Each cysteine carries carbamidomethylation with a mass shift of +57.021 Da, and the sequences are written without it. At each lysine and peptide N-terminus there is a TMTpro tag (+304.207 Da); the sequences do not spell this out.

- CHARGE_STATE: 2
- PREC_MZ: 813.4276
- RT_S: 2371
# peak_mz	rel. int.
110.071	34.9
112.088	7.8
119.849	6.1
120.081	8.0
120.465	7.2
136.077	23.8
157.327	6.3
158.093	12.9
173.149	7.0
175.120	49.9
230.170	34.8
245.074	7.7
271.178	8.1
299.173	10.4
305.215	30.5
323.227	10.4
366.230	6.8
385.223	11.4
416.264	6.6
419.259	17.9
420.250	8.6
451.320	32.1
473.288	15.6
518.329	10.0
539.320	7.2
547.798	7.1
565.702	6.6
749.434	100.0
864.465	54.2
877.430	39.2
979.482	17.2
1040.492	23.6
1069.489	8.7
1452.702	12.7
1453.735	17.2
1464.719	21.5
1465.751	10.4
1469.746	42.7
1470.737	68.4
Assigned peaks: 175.120 = y1, 473.288 = y4, 749.434 = y6, 864.465 = y7, 979.482 = y8, 419.259 = b1, 518.329 = b2, 877.430 = b5, 1040.492 = b6, 158.093 = y1-NH3, 271.178 = y2-NH3, 385.223 = y3-NH3, 299.173 = internal-IAN, 112.088 = imm. R-NH3, 136.077 = imm. Y, 305.215 = whole tag
Match: NVEDDYIANLR (0.99)
Modified residues: only the fixed ones
Molecular formula: C64[13C]7H113N17[15N]2O24
Calculated mass: 1624.8381 Da
Precursor mass error: +1.5 ppm
Bonds covered: 8 of 10
Protein: DnaJ homolog subfamily B member 12 (Dnajb12, Q9QYI4)
Species: Mus musculus
Order taken from the database: A8-L10

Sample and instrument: Sample origin: Mus musculus. Conditions of this sample: material: medial prefrontal cortex. enzyme=trypsin. Acquired on Orbitrap Fusion Lumos.